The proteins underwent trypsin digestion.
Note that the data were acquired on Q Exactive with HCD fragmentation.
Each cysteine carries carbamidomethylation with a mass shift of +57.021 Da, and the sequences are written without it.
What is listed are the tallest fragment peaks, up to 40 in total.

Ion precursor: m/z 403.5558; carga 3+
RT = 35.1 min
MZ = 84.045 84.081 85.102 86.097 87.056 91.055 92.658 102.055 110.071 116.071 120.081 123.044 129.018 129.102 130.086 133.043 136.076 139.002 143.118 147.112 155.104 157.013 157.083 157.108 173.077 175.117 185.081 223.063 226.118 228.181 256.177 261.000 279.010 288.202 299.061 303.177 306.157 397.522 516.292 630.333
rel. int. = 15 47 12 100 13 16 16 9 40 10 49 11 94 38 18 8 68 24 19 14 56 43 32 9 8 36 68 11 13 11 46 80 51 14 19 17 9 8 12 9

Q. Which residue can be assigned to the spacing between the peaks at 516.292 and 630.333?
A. The two peaks differ by 114.041; this matches asparagine (N), residue mass 114.043.

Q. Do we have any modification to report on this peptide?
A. Modifications to report: none.

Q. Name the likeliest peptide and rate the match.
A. RVPYNYLQR
How sure: 98%

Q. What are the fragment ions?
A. 175.117 is y(1) | 303.177 is y(2) | 256.177 is b(2) | 516.292 is b(4) | 630.333 is b(5) | 157.108 is y(1)-H2O | 120.081 is b(2)-NH3++ | 228.181 is a(2) | 84.045 is immonium Q-NH3 | 86.097 is immonium L/I | 87.056 is immonium N | 136.076 is immonium Y

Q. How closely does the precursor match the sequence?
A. Calc. m/z 403.5560, error -0.5 ppm.